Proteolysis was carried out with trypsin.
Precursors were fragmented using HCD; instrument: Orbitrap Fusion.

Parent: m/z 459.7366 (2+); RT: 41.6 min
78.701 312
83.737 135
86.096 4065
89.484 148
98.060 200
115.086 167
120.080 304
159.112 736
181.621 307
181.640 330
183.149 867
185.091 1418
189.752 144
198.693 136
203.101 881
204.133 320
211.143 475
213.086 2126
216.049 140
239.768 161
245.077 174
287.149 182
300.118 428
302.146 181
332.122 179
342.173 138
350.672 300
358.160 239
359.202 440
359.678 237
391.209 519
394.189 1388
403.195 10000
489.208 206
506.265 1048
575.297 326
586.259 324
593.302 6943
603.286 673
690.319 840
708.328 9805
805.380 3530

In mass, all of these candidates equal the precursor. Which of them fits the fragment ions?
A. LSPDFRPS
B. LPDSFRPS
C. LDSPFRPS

It is B, LPDSFRPS.

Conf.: 99%
Marked peaks: 203.101 = y2 | 359.202 = y3 | 506.265 = y4 | 593.302 = y5 | 708.328 = y6 | 805.380 = y7 | 403.195 = y7++ | 211.143 = b2 | 185.091 = y2-H2O | 342.173 = y3-NH3 | 575.297 = y5-H2O | 690.319 = y6-H2O | 394.189 = y7-H2O++ | 183.149 = a2 | 213.086 = int. PD | 300.118 = int. PDS | 391.209 = int. SFR | 603.286 = int. PDSFR | 86.096 = immonium L/I | 120.080 = immonium F